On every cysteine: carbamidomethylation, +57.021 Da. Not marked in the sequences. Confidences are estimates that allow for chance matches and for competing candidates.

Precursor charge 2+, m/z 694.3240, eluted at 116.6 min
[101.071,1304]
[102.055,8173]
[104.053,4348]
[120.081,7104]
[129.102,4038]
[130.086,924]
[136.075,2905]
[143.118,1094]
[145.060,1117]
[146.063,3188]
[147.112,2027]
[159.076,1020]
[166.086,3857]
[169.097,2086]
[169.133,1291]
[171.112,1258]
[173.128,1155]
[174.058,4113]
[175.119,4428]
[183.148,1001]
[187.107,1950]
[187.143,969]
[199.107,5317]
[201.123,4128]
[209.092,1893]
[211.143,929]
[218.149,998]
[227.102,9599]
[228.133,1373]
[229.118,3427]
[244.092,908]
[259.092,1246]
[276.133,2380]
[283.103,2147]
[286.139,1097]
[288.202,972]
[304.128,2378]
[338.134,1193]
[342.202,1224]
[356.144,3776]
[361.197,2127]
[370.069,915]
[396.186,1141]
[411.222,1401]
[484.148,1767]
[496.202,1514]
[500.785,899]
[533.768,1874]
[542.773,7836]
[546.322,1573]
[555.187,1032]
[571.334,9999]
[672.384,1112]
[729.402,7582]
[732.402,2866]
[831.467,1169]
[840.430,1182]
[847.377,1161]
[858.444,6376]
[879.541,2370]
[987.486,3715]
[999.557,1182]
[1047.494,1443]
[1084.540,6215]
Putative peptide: (carb)-MEPEEGTPLWR, probability 90%
Modifications: carbamylation on the N-terminus; Elemental formula: C60H90N16O20S; Error: +6.9 ppm; Cleavages seen: 8 of 10; Taxon: Homo sapiens; Neutral mass: 1386.633 Da
Annotated peaks:
102.055 immonium E
104.053 immonium M
175.119 y1
338.134 int. EPE-18
356.144 int. EPE
361.197 y2
533.768 y9-18(2+)
542.773 y9(2+)
571.334 y4
672.384 y5
729.402 y6
840.430 y7-18
858.444 y7
987.486 y8
1084.540 y9

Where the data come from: Species sampled: Homo sapiens. The sample: method: strong cation exchange fractionation; extract: strong cation exchange peptide fraction; fraction: SCX fraction 3. The digest was prepared with trypsin. Fragmentation technique: HCD.